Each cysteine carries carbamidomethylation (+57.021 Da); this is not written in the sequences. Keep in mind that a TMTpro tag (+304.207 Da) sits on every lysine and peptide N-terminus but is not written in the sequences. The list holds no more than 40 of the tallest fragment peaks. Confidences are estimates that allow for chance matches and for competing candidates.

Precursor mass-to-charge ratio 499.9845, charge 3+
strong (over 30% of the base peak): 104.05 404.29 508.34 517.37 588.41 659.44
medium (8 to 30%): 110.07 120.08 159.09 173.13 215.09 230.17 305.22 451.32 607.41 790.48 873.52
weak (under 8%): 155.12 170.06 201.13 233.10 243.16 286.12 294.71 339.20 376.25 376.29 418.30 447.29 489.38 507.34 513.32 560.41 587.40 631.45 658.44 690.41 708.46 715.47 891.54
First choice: VIAAMTVGK - 0.99
PTMs: only the fixed ones
Chemical formula: C55[13C]14H122N12[15N]4O17S
Precursor mass error: +4.7 ppm
Intensity explained: 82%
Bonds covered: 8 of 8
Protein match: AP-2 complex subunit beta (Ap2b1, Q9DBG3)
Location: 37-45
Organism: Mus musculus
Ion assignments: 104.05 (Imm-M) | 173.13 (int. TV-CO) | 201.13 (int. TV) | 215.09 (int. MT-H2O) | 233.10 (int. MT) | 305.22 (whole tag) | 376.29 (a1) | 404.29 (b1) | 451.32 (y1) | 489.38 (a2) | 508.34 (y2) | 517.37 (b2) | 560.41 (a3) | 588.41 (b3) | 607.41 (y3) | 631.45 (a4) | 659.44 (b4) | 708.46 (y4) | 790.48 (b5) | 873.52 (b6-H2O) | 891.54 (b6)

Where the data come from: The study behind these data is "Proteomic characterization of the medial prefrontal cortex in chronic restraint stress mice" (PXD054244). The biological material was derived from Mus musculus. Digestion was done with trypsin. The peptides were measured on Orbitrap Fusion Lumos.